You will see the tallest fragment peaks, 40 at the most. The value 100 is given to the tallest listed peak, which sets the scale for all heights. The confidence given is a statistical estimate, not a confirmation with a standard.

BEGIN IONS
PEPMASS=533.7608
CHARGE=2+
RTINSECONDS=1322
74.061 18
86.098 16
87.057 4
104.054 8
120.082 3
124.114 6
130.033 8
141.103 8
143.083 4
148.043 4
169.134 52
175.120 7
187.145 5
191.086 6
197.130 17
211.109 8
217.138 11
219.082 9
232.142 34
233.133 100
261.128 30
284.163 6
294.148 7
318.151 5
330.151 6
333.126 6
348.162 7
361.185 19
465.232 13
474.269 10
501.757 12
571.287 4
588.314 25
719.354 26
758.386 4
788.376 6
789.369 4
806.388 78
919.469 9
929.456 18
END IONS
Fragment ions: y(1) +R (175.120); y(2) +G (232.142); y(3) +E (361.185); y(4) +I (474.269); y(5) +N (588.314); y(6) +M (719.354); y(7) +S (806.388); y(8) +L (919.469); b(2) +M[Oxidation]L (261.128); b(3) +S (348.162); y(5)-NH3 (571.287); y(7)-H2O (788.376); b(2)-CH4SO (197.130); b(3)-CH4SO (284.163); b(3)-H2O (330.151); a(2) (233.133); precursor-CH4SO++ (501.757); internal SM-CO (191.086); internal SM (219.082); internal SMN (333.126); imm. L/I (86.098); imm. N (87.057); imm. M (104.054)
Match: M[Oxidation]LSMNIEGR 99%
Modified residues: oxidation on M1 | Monoisotopic mass: 1065.4947 Da | Precursor error: +11.6 ppm | Bond coverage: 8 of 8 | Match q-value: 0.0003 | Taxon: Influenza B | Measured neutral mass: 1065.507 Da | Stretches of unproven order: none

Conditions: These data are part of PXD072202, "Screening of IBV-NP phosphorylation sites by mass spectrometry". The study covers Influenza B virus and Influenza B virus (B/Yamanashi/61/2008). Gel band excised, destained, reduced with DTT, alkylated with iodoacetamide, digested overnight with trypsin; peptides extracted with 50% acetonitrile/0.5% formic acid, dried, redissolved in 0.1% formic acid; analysed on a Q Exactive. The sample: strain: B/Yamanashi/61/2008; extract: in-gel tryptic digest. Proteins were digested with trypsin. MS/MS acquired on Q Exactive.